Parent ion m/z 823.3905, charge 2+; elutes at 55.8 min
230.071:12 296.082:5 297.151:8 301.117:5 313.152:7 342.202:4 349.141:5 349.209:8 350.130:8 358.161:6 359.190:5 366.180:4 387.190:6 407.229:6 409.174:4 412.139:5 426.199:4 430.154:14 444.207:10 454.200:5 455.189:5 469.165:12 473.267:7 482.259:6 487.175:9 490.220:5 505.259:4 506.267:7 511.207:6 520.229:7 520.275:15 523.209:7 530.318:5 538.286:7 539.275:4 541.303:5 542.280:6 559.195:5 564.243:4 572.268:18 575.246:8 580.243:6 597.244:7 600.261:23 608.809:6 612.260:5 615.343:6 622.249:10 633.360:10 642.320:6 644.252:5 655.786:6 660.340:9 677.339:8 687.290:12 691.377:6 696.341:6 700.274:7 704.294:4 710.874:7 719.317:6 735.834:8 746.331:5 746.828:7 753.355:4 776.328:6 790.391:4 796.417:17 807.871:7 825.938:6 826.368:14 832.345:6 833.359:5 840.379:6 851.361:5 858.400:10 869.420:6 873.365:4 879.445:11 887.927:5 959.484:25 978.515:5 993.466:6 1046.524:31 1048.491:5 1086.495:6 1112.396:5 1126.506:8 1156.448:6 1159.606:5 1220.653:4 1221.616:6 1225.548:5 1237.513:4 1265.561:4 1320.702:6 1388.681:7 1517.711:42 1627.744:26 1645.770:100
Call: GAEN[+0.9840]GGLSYYLNGTTK, probability 0.95
Formula: C71H108N18O27 | Calculated mass: 1644.7631 Da | Cleavages seen: 10 of 15 | Species: Flavobacterium johnsoniae | Residues whose order the peaks leave open: G1-A2, N4-G5, N12-G13, T14-K16
Fragment matches: 1645.770 = prec | 1517.711 = y14 | 1046.524 = y9 | 959.484 = y8 | 600.261 = b7 | 572.268 = a7 | 796.417 = y7 | 520.275 = y5 | 430.154 = b5 | 469.165 = b6-H2O | 687.290 = b8 | 633.360 = y6 | 487.175 = b6 | 349.209 = y3 | 1126.506 = b11 | 1388.681 = y13 | 832.345 = b9-H2O | 615.343 = y6-H2O | 608.809 = y11^2 | 1159.606 = y10 | 412.139 = b5-H2O

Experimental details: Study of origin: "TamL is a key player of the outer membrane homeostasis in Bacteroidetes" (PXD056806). Biological source: Flavobacterium johnsoniae. Recorded for this sample: medium: CYE medium. Protease for the digest: trypsin. The instrument was timsTOF Pro.